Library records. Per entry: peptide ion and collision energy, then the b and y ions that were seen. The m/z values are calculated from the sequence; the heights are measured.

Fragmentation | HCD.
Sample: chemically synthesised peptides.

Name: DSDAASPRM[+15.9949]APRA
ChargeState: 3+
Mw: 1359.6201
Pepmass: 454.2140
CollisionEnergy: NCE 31
mzs: [203.0663, 318.0932, 343.2088, 389.1303, 407.7213, 414.2459, 451.2373, 460.1674, 486.7558, 522.2744, 561.2814, 579.7878, 623.3038]
intensities: [30, 18, 3, 4, 16, 3, 44, 1, 76, 90, 3, 100, 10]
annotation: ["b2", "b3", "y3", "b4", "y7^2", "y4", "y8^2", "b5", "y9^2", "y10^2", "y5", "y11^2", "y12^2"]

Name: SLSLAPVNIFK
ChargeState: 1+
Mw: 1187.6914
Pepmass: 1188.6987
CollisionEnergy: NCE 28
mzs: [201.1234, 288.1554, 294.1812, 472.2766, 521.3082, 569.3293, 668.3978, 717.4294, 782.4407, 788.4665, 895.5247, 901.5505, 988.5826, 1042.5931]
intensities: [3, 2, 2, 9, 20, 2, 3, 100, 7, 19, 21, 4, 12, 4]
annotation: ["b2", "b3", "y2", "b5", "y4", "b6", "b7", "y6", "b8", "y7", "b9", "y8", "y9", "b10"]

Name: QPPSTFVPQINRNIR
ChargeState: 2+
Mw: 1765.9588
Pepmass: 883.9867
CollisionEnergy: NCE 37
mzs: [175.1190, 226.1186, 288.2030, 323.1714, 402.2459, 505.7963, 628.8647, 722.9046, 771.4310, 819.9573, 1010.5854, 1109.6538, 1541.8547]
intensities: [88, 26, 7, 5, 19, 29, 7, 5, 88, 100, 71, 7, 24]
annotation: ["y1", "b2", "y2", "b3", "y3", "y8^2", "y10^2", "y12^2", "y13^2", "y14^2", "y8", "y9", "y13"]

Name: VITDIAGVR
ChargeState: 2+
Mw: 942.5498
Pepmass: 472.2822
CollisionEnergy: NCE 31
mzs: [175.1190, 213.1598, 331.2088, 402.2459, 429.2344, 515.3300, 630.3569, 731.4046, 844.4887]
intensities: [4, 16, 5, 14, 2, 26, 15, 100, 7]
annotation: ["y1", "b2", "y3", "y4", "b4", "y5", "y6", "y7", "y8"]

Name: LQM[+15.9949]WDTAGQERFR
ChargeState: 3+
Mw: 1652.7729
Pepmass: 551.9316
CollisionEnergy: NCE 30
mzs: [175.1190, 239.6479, 242.1499, 322.1874, 389.1853, 396.7092, 432.2278, 478.2885, 482.7516, 540.2651, 633.3047, 706.8224, 770.8517, 964.4959]
intensities: [7, 1, 26, 1, 6, 2, 5, 2, 36, 50, 69, 100, 11, 1]
annotation: ["y1", "y3^2", "b2", "y2", "b3", "y6^2", "y7^2", "y3", "y8^2", "y9^2", "y10^2", "y11^2", "y12^2", "y8"]

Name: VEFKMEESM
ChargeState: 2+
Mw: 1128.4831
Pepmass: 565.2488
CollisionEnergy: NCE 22
mzs: [150.0583, 229.1183, 237.0903, 366.1329, 376.1867, 447.2073, 451.1933, 490.7233, 495.1755, 504.2816, 515.7147, 626.2160, 635.3221, 754.3110, 764.3647, 893.4073, 901.3794, 980.4393, 1030.4220]
intensities: [30, 65, 34, 4, 4, 4, 2, 10, 2, 2, 2, 4, 3, 11, 9, 32, 100, 25, 21]
annotation: ["y1", "b2", "y2", "y3", "b3", "b7^2", "y7^2", "b8^2", "y4", "b4", "y8^2", "y5", "b5", "y6", "b6", "b7", "y7", "b8", "y8"]

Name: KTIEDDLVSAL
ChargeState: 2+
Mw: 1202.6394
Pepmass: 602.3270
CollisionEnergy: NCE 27
mzs: [132.1019, 203.1390, 290.1711, 343.2340, 389.2395, 408.2109, 457.7451, 472.2766, 501.2611, 536.7797, 587.3035, 702.3304, 815.4146, 914.4829, 1001.5150, 1072.5521]
intensities: [45, 49, 32, 3, 4, 5, 10, 4, 16, 3, 5, 22, 74, 100, 51, 40]
annotation: ["y1", "y2", "y3", "b3", "y4", "b7^2", "b8^2", "b4", "b9^2", "b10^2", "b5", "b6", "b7", "b8", "b9", "b10"]

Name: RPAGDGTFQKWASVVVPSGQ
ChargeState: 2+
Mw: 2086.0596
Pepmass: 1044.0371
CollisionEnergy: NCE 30
mzs: [147.0764, 204.0979, 254.1611, 291.1299, 325.1983, 388.1827, 487.2511, 497.2467, 529.7725, 586.3195, 622.8122, 655.3158, 658.3307, 701.8467, 751.3810, 800.9152, 802.3842, 850.4493, 898.9758, 930.4428, 942.4918, 1058.5377, 1244.6171, 1315.6542, 1402.6863, 1501.7546, 1600.8230, 1699.8915]
intensities: [4, 8, 3, 8, 2, 100, 19, 14, 1, 2, 4, 3, 7, 4, 12, 18, 6, 15, 1, 13, 1, 8, 4, 4, 2, 3, 6, 16]
annotation: ["y1", "y2", "b2", "y3", "b3", "y4", "y5", "b5", "b10^2", "y6", "b11^2", "b7", "b12^2", "b13^2", "b14^2", "b15^2", "b8", "b16^2", "b17^2", "b9", "b18^2", "b10", "b11", "b12", "b13", "b14", "b15", "b16"]

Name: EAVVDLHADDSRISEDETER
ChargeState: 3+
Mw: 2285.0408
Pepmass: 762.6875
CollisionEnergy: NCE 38
mzs: [175.1190, 201.0870, 300.1554, 304.1616, 399.2238, 405.2092, 514.2507, 534.2518, 567.7729, 611.2889, 649.2787, 668.8024, 726.3159, 761.8344, 778.3214, 830.3639, 865.3534, 886.9059, 944.4194, 978.4374, 993.9536, 1043.4878, 1065.4847, 1221.5706]
intensities: [40, 75, 25, 4, 2, 13, 2, 43, 1, 100, 10, 29, 14, 46, 5, 50, 19, 43, 42, 13, 30, 6, 4, 2]
annotation: ["y1", "b2", "b3", "y2", "b4", "y3", "b5", "y4", "y9^2", "y10^2", "y5", "y11^2", "y12^2", "y13^2", "y6", "y14^2", "y7", "y15^2", "y16^2", "y8", "y17^2", "y18^2", "b10", "y10"]

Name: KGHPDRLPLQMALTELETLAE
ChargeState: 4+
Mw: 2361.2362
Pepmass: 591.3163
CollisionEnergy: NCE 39
mzs: [148.0604, 186.1237, 219.0975, 323.1826, 338.8663, 381.5525, 402.7274, 425.2326, 448.9117, 451.2538, 507.7958, 520.2889, 535.2623, 571.8251, 637.3453, 672.8639, 691.3634, 729.4059, 779.9297, 804.4475, 844.4510, 900.9931, 901.5002, 965.5144, 1014.5844, 1142.6429]
intensities: [100, 2, 57, 22, 2, 4, 4, 4, 7, 2, 7, 6, 3, 52, 47, 96, 2, 54, 43, 6, 85, 21, 18, 11, 5, 5]
annotation: ["y1", "b2", "y2", "b3", "b9^3", "b10^3", "b7^2", "b11^3", "b12^3", "b8^2", "b9^2", "b14^3", "b5", "b10^2", "b11^2", "b12^2", "b6", "b13^2", "b14^2", "b7", "b15^2", "b16^2", "b8", "b17^2", "b9", "b10"]

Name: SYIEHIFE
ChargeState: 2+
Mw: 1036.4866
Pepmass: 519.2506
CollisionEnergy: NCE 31
mzs: [148.0604, 251.1026, 295.1288, 364.1867, 475.7346, 545.2719, 630.2882, 674.3144, 743.3723, 787.3985, 890.4407]
intensities: [82, 96, 43, 7, 7, 54, 89, 46, 57, 100, 7]
annotation: ["y1", "b2", "y2", "b3", "y7^2", "y4", "b5", "y5", "b6", "y6", "b7"]

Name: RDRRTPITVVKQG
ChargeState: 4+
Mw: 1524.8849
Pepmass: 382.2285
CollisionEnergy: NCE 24
mzs: [204.0979, 272.1353, 299.1789, 332.1928, 332.8614, 365.8842, 398.9070, 418.9262, 421.2607, 431.2613, 441.6053, 448.2647, 498.7885, 530.3297, 548.3227, 597.8569, 631.3774]
intensities: [31, 23, 38, 15, 54, 62, 69, 19, 4, 31, 88, 8, 19, 12, 100, 77, 8]
annotation: ["y2", "b2", "b7^3", "y3", "b8^3", "b9^3", "b10^3", "y11^3", "y8^2", "y4", "b11^3", "b7^2", "b8^2", "y5", "b9^2", "b10^2", "y6"]